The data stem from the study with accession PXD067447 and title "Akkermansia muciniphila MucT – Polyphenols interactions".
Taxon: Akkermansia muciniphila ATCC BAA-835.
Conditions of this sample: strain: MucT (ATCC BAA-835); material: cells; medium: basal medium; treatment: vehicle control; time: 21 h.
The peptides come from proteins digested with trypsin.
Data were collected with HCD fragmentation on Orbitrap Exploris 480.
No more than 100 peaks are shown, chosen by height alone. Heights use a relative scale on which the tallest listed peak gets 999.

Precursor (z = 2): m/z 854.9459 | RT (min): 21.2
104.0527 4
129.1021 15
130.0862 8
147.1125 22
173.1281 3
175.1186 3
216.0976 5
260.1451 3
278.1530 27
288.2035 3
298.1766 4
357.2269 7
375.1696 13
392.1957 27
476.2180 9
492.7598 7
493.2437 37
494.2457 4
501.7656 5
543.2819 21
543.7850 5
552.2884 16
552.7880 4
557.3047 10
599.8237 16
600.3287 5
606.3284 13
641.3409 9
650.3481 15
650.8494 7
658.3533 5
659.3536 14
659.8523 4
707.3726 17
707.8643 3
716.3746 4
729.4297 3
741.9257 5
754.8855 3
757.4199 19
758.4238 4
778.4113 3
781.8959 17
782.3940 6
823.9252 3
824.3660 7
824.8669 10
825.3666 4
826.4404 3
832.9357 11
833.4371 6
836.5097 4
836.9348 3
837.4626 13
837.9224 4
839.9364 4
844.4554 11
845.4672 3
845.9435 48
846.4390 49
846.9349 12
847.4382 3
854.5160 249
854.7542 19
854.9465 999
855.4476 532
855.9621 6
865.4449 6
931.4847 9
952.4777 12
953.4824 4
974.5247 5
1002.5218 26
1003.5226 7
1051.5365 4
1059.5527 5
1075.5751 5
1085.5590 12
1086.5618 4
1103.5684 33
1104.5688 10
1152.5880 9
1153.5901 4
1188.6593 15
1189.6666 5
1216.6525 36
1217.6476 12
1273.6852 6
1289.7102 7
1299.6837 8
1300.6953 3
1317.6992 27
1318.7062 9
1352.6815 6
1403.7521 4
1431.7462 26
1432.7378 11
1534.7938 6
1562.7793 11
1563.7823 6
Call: SLRAETVSSATLTNMK
Match confidence: 0.99
Modified residues: none
Theoretical neutral mass: 1707.8825 Da
Precursor mass error: -3.1 ppm
Bond coverage: 13 of 15
Taxon: Akkermansia muciniphila
Precursor neutral mass: 1707.877 Da
Peaks accounted for: immonium M 104.0527 | y1-H2O 129.1021 | y1-NH3 130.0862 | y1 147.1125 | a2 173.1281 | int. TN 216.0976 | y2-H2O 260.1451 | y2 278.1530 | b3 357.2269 | y3-NH3 375.1696 | y3 392.1957 | y4-NH3 476.2180 | b10-H2O^2 492.7598 | y4 493.2437 | y4 isotope 494.2457 | b10^2 501.7656 | b11-H2O^2 543.2819 | b11-H2O^2 isotope 543.7850 | b11^2 552.2884 | b11^2 isotope 552.7880 | b5 557.3047 | b12-H2O^2 599.8237 | b12-H2O^2 isotope 600.3287 | y5 606.3284 | b13-H2O^2 650.3481 | b13-H2O^2 isotope 650.8494 | b6 658.3533 | b13^2 659.3536 | b13^2 isotope 659.8523 | y6 707.3726 | b14-NH3^2 707.8643 | b14^2 716.3746 | a7 729.4297 | y14^2 754.8855 | b7 757.4199 | b7 isotope 758.4238 | y7 778.4113 | b15^2 781.8959 | b15^2 isotope 782.3940 | b8-H2O 826.4404 | b8 844.4554 | precursor-H2O^2 845.9435 | precursor-H2O^2 isotope 846.4390 | precursor-H2O^2 2nd isotope 846.9349 | precursor-H2O^2 3rd isotope 847.4382 | precursor^2 854.9465 | precursor^2 isotope 855.4476 | y8 865.4449 | b9 931.4847 | y9 952.4777 | y9 isotope 953.4824 | a10 974.5247 | b10 1002.5218 | b10 isotope 1003.5226 | y10 1051.5365 | a11 1075.5751 | b11-H2O 1085.5590 | b11-H2O isotope 1086.5618 | b11 1103.5684 | b11 isotope 1104.5688 | y11 1152.5880 | y11 isotope 1153.5901 | a12 1188.6593 | a12 isotope 1189.6666 | b12 1216.6525 | b12 isotope 1217.6476 | a13 1289.7102 | b13-H2O 1299.6837 | b13-H2O isotope 1300.6953 | b13 1317.6992 | b13 isotope 1318.7062 | y13 1352.6815 | a14 1403.7521 | b14 1431.7462 | b14 isotope 1432.7378 | a15 1534.7938 | b15 1562.7793 | b15 isotope 1563.7823